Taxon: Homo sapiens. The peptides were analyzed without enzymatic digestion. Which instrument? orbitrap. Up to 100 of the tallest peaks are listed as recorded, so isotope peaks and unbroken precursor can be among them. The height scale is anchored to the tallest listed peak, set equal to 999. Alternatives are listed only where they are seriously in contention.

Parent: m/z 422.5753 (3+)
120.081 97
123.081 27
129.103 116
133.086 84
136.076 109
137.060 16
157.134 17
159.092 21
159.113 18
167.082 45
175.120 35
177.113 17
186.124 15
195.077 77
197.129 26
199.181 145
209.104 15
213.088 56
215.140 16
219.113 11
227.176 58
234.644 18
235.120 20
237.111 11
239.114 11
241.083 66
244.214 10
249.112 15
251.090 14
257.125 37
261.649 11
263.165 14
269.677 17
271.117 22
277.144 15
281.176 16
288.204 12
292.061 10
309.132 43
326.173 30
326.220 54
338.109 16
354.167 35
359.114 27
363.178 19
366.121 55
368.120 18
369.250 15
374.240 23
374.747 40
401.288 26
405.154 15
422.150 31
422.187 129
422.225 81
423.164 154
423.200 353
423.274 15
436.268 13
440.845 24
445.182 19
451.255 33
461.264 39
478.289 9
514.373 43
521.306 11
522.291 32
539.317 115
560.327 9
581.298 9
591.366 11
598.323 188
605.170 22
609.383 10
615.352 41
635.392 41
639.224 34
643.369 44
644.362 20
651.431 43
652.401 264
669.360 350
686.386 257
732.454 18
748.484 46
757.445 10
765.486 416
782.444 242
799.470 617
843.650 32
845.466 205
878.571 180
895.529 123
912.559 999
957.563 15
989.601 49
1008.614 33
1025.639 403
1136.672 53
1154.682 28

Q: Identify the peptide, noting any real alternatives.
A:
* [Gln->pyro-Glu]-QEILLAHRRF (99%)

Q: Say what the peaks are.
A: 478.289 y3; 615.352 y4; 686.386 y5; 799.470 y6; 912.559 y7; 1025.639 y8; 1154.682 y9; 241.083 b2; 354.167 b3; 461.264 y3-NH3; 598.323 y4-NH3; 669.360 y5-NH3; 782.444 y6-NH3; 895.529 y7-NH3; 1008.614 y8-NH3; 1136.672 y9-H2O; 213.088 a2; 326.173 a3; 199.181 int(IL-CO); 209.104 int(AH); 227.176 int(IL); 521.306 int(AHRR); 120.081 F immonium

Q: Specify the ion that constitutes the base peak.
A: The ion y7 gives the peak at m/z 912.559; it corresponds to the last 7 residues (LLAHRRF), charge 1+.

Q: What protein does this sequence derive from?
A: Calcium and integrin-binding protein 1 (CIB1, Q99828), residues 25 to 34.

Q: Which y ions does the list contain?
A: y3, y4, y5, y6, y7, y8 and y9.